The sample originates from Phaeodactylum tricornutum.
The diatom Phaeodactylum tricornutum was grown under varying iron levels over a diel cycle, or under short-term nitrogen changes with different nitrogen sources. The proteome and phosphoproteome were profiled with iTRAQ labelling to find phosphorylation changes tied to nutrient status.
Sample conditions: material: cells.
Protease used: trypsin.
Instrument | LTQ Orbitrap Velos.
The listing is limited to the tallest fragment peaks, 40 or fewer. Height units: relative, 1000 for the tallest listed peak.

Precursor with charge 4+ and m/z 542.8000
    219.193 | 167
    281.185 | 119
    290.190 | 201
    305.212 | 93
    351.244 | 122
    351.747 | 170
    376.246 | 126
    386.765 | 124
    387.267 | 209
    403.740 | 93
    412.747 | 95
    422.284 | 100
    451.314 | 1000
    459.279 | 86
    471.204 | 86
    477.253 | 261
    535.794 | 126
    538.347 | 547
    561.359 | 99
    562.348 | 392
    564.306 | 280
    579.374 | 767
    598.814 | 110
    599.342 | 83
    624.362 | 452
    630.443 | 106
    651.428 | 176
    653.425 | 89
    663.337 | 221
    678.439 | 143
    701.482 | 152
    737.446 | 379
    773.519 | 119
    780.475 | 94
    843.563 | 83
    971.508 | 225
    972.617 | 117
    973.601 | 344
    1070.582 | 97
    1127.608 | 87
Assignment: (itraq8)-ATFISM(ox)VGSEFVQK(itraq8)
Certainty: 0.99
Next best: nothing close
Modifications: an iTRAQ 8-plex tag on the N-terminus, oxidation on M6 and an iTRAQ 8-plex tag on K14; Chemical formula: C84[13C]14H158N22[15N]2O28S; Precursor error: -4.6 ppm; Explained intensity: 51%; Precursor neutral mass: 2167.171 Da; Stretches of unproven order: T2-F3, S5-M6, S9-F11
Peak labels:
- 290.190: y2++
- 305.212: whole tag
- 376.246: b1
- 451.314: y1
- 459.279: b2-H2O
- 561.359: y2-H2O
- 562.348: y2-NH3
- 579.374: y2
- 599.342: y8++
- 624.362: b3
- 678.439: y3
- 737.446: b4
- 971.508: b6
- 1070.582: b7
- 1127.608: b8